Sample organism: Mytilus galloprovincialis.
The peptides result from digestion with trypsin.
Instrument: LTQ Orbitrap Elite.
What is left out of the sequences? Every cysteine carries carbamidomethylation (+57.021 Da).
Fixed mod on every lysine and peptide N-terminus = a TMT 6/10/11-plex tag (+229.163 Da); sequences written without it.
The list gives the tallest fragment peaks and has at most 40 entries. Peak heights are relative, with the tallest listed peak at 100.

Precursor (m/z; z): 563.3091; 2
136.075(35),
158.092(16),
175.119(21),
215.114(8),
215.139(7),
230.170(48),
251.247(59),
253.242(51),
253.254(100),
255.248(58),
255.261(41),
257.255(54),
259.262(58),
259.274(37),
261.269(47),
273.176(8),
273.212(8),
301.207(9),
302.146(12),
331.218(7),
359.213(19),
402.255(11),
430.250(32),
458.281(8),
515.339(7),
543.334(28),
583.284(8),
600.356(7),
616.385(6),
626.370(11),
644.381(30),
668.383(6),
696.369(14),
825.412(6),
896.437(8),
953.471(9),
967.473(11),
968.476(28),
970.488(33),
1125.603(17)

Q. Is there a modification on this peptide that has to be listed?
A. No, none to report.

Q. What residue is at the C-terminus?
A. Arginine (R)

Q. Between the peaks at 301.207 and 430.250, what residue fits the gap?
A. Subtraction gives 129.043, which matches the residue mass of glutamate (E) (129.043).

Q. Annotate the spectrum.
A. {"136.08": "imm. Y", "158.09": "y1-NH3", "175.12": "y1", "215.11": "y2-NH3", "230.17": "whole tag", "273.21": "a1", "301.21": "b1", "302.15": "y3-NH3", "402.26": "a2", "430.25": "b2", "515.34": "a3", "543.33": "b3", "583.28": "y5", "616.39": "a4", "626.37": "b4-H2O", "644.38": "b4", "696.37": "y6", "825.41": "y7", "1125.60": "precursor"}

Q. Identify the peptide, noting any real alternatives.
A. AELTYSGR
Assignment confidence: very strong

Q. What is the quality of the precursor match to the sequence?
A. Using the theoretical m/z of 563.3087, one obtains an error of +0.7 ppm.

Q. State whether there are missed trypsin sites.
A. Zero.

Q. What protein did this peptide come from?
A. Vitellinogen open beta-sheet domain-containing protein (MGAL_10B011716, A0A8B6HL13), residues 2136 to 2143; the same sequence is also encoded elsewhere (other genes: 2).

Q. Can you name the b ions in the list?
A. b1, b2, b3 and b4.